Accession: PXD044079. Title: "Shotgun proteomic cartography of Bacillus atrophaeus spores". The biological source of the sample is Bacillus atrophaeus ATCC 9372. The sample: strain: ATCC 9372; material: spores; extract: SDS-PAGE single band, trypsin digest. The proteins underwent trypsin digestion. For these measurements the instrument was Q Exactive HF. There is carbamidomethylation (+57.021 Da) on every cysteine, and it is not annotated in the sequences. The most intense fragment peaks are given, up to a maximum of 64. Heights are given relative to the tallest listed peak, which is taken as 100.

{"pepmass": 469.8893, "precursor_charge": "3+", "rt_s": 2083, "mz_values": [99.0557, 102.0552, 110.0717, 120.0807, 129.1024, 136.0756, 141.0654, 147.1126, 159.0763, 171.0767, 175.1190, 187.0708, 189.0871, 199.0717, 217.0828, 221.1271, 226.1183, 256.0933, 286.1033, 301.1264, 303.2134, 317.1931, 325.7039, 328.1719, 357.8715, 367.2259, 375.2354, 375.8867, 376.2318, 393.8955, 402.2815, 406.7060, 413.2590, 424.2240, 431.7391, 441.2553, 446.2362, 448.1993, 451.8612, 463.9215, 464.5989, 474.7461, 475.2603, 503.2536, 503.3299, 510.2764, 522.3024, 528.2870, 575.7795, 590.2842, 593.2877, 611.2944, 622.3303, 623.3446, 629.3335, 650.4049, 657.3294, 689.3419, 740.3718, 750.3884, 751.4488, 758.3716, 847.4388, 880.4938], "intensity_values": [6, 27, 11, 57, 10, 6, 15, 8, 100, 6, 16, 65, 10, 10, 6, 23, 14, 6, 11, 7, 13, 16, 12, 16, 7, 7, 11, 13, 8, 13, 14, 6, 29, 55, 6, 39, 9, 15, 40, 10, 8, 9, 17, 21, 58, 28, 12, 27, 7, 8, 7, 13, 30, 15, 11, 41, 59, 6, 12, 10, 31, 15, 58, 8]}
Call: DAADSTPQFGDRK
Conf.: 0.99
Lower-ranked matches: none
Error: +2.4 ppm
Intensity explained: 36%
Taxon: Bacillus atrophaeus
Observed mass: 1406.646 Da
Order taken from the database: D1-A2, D4-S5, G10-D11
Assignments: immonium F at 120.0807 | y_1-H2O at 129.1024 | y_1 at 147.1126 | a_2 at 159.0763 | b_2 at 187.0708 | y_2 at 303.2134 | y_7²⁺ at 424.2240 | y_8²⁺ at 474.7461 | y_4 at 475.2603 | y_10²⁺ at 575.7795 | y_11²⁺ at 611.2944 | y_5 at 622.3303 | y_6 at 750.3884 | y_7 at 847.4388
Apparently also in the isolation window: RGGGISETFTVRK (3+), giving b_4 at 328.1719 | y_3 at 402.2815 | b_5 at 441.2553 | y_4 at 503.3299 | b_6 at 528.2870 | b_7 at 657.3294 | y_6 at 751.4488